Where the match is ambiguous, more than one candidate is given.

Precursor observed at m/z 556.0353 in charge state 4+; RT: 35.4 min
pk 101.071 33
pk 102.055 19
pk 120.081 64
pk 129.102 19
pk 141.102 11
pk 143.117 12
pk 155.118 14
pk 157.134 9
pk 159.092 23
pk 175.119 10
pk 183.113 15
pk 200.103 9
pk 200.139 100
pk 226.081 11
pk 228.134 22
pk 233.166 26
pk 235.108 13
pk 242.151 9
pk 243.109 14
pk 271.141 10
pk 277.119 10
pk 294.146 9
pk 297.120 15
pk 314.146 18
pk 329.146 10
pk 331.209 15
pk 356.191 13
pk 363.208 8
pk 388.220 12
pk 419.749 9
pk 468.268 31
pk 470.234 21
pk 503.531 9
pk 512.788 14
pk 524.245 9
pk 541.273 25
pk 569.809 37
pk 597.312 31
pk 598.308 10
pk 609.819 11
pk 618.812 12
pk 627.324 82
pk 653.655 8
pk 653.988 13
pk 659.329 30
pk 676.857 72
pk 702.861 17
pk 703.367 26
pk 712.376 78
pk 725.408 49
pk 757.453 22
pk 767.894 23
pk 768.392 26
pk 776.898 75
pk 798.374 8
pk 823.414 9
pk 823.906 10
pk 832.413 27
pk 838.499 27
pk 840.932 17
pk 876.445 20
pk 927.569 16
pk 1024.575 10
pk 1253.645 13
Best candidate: NIQNAQEAVDNWIKEHGVR (99%)
PTMs: none; Molecular formula: C95H149N31O31; Backbone bonds with an ion: 16 of 18; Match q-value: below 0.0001; Source protein: MazG nucleotide pyrophosphohydrolase (Celly_1992, F0RDQ3); Protein's organism: Cellulophaga lytica; Measured neutral mass: 2220.112 Da; Order not fixed by the main ion series: N1-I2, G17-V18
Matched peaks: y1 175.119, y3 331.209, y4 468.268, y5 597.312, y6 725.408, y6++ 363.208, y7 838.499, y7++ 419.749, y8 1024.575, y8++ 512.788, y9++ 569.809, y10 1253.645, y10++ 627.324, y11++ 676.857, y12++ 712.376, y13++ 776.898, y14++ 840.932, y15++ 876.445, b2 228.134, b3 356.191, b4 470.234, b5 541.273, b7 798.374, y10-NH3++ 618.812, y12-H2O++ 703.367, y13-H2O++ 767.894, y13-NH3++ 768.392, y14-NH3++ 832.413, b5-NH3 524.245, a2 200.139, internal AQ 200.103, internal IQ 242.151, internal QN 243.109, internal QNA 314.146, internal AQE 329.146, Q immonium 101.071, E immonium 102.055, W immonium 159.092

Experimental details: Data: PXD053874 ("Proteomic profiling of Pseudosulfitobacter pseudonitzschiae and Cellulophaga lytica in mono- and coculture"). Organisms in this study: Cellulophaga lytica and Pseudosulfitobacter pseudonitzschiae. Conditions of this sample: material: cells from agar colonies; medium: RMAR agar (1.2% agar). The digesting enzyme was trypsin. Instrument: Orbitrap Exploris 480, HCD.